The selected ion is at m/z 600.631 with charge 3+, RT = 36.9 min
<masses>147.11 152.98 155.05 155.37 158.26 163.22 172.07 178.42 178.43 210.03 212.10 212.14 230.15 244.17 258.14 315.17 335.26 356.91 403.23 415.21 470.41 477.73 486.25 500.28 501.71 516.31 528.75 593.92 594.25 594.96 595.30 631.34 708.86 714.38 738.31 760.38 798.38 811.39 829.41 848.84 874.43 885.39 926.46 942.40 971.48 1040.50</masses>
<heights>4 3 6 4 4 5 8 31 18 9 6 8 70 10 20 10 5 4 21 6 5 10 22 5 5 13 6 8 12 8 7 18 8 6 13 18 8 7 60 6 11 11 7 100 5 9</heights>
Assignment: IIRS[+27.9949]SEDPNEDIVER
Certainty: 40%
Other contenders: IIRSS[+27.9949]EDPNEDIVER, probability 40%; [+27.9949]-IIRSSEDPNEDIVER, probability 10%; something else, probability 10%
Same sequence; the site is what is uncertain.
From protein: Immunoglobulin J chain (JCHAIN, P01591)
Position in protein: 44-58
Neutral mass: 1798.871 Da
Peak identities for the leading candidate:
mz,ion
829.41,b7
486.25,y8²⁺
403.23,y3
631.34,y5
760.38,y6
516.31,y4
874.43,y7
477.73,y8-NH3²⁺
1040.50,b9
594.96,precursor-NH3³⁺
811.39,b7-H2O
926.46,b8
714.38,b6
415.21,b7²⁺
971.48,y8

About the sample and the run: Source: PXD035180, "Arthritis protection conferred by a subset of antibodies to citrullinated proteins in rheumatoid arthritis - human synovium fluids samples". The sample material stems from Homo sapiens. The sample: material: synovial fluid, immunoprecipitated; clinical group: rheumatoid arthritis. Protease for the digest: trypsin. Instrument = Orbitrap Fusion Lumos; fragmentation = HCD.